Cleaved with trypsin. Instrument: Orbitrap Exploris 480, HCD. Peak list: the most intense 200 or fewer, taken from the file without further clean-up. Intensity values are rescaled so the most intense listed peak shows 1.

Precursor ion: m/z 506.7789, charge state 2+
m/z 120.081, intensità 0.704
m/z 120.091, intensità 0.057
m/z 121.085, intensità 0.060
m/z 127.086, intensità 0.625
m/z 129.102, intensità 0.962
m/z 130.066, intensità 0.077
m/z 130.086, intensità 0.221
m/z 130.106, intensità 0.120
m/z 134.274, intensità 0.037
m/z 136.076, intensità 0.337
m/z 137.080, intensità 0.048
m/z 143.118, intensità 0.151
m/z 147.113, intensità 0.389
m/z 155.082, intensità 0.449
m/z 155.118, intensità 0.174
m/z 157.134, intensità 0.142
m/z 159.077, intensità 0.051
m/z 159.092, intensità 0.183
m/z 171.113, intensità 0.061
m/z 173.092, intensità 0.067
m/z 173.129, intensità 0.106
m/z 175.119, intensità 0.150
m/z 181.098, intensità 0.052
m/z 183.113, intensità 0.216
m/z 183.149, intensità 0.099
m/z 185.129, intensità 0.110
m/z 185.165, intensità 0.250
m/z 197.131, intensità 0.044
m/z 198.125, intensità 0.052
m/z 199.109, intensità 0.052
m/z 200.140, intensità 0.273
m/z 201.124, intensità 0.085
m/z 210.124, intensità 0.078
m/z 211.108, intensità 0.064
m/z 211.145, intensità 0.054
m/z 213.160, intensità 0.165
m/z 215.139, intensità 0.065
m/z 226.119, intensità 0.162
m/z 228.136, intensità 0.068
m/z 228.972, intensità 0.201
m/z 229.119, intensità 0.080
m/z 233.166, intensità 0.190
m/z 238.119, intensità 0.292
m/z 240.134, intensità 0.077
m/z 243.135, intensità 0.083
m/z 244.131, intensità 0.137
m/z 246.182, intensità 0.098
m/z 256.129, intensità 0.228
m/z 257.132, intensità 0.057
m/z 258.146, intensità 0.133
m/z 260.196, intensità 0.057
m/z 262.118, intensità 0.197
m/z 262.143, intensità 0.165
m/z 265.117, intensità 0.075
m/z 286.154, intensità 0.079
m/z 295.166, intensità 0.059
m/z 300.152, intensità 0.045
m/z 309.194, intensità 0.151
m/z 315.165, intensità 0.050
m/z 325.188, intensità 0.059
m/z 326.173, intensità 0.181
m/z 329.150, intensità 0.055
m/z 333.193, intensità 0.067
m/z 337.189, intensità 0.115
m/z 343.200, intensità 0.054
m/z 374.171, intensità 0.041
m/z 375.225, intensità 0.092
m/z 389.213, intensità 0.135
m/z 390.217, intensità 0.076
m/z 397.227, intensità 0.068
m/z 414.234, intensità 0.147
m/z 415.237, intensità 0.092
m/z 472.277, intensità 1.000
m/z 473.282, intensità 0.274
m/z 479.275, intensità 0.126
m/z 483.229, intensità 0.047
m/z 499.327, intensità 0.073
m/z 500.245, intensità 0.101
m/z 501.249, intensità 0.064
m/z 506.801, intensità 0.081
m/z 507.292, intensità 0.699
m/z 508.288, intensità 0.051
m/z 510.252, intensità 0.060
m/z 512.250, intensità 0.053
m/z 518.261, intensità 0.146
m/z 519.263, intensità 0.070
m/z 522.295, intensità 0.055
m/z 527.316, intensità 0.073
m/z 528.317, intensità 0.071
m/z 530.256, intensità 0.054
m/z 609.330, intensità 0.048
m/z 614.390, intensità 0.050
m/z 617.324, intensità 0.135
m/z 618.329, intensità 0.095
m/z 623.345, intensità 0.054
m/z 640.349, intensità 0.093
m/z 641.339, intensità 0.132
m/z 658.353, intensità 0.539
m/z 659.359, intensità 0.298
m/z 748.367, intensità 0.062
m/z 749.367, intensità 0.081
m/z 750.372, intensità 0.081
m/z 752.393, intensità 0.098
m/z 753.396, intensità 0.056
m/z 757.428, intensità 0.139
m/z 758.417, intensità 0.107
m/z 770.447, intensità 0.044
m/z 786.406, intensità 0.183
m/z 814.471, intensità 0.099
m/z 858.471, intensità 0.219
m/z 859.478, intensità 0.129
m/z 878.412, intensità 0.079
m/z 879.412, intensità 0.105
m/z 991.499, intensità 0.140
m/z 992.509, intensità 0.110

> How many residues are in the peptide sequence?
It has 9 residues.

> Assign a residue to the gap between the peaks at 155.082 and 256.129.
The gap comes to 101.047. The residue that fits is threonine (T), residue mass 101.048.

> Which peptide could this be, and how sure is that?
GPTVWPLDK, 99%

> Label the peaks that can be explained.
y1+ (147.113) | y2+ (262.143) | y3+ (375.225) | y4+ (472.277) | y5+ (658.353) | y6+ (757.428) | y7+ (858.471) | b2+ (155.082) | b3+ (256.129) | y1-H2O+ (129.102) | y1-NH3+ (130.086) | y2-H2O+ (244.131) | y5-H2O+ (640.349) | y5-NH3+ (641.339) | b3-H2O+ (238.119) | b4-H2O+ (337.189) | a2+ (127.086) | a3+ (228.136) | internal PLD (326.173) | internal WPL (397.227) | internal WPLD (512.250) | immonium W (159.092) | y1-H2O+ isotope (130.106) | b3+ isotope (257.132) | y4+ isotope (473.282) | y5+ isotope (659.359) | y7+ isotope (859.478)
Probably co-isolated: IADKVIEMVENQK (3+, m/z 506.27): b2+ (185.129) | y3+ (389.213) | y4+ (518.261) | b5+ (527.316) | y5+ (617.324) | y6+ (748.367)